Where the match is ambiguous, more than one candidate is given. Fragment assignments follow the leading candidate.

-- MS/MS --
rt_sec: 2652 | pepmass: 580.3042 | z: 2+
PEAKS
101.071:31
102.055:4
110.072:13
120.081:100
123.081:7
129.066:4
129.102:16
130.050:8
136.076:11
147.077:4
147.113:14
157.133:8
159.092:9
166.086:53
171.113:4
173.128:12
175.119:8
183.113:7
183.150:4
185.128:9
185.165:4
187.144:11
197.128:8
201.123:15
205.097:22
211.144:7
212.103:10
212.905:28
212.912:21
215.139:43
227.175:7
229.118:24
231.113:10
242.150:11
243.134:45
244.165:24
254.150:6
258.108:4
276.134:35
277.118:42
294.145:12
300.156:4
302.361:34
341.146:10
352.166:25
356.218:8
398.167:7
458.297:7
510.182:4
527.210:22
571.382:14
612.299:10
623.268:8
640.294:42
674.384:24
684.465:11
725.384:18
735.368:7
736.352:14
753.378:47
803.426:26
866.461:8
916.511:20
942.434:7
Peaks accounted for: y1 +F at 166.086 | y2 +Q at 294.145 | b2 +LP at 211.144 | b6 at 640.294 | b7 +I at 753.378 | b8 +I at 866.461 | y2-H2O at 276.134 | y2-NH3 at 277.118 | b6-NH3 at 623.268 | b7-H2O at 735.368 | b7-NH3 at 736.352 | a2 at 183.150 | a6 at 612.299 | a7 at 725.384 | internal GEI at 300.156 | internal PNE at 341.146 | internal EII at 356.218 | internal PNEG at 398.167 | internal PNEGE at 527.210 | immonium Q at 101.071 | immonium E at 102.055 | immonium F at 120.081
Sequence: LPNEGEIIQF
ID confidence: confident
Modified residues: none | Chemical formula: C53H82N12O17 | Share of listed intensity explained: 45% | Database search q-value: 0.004 | Observed mass: 1158.594 Da

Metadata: Derived from Legionella pneumophila. Protein cleavage by trypsin. The instrument was Q Exactive, and the fragmentation method was HCD.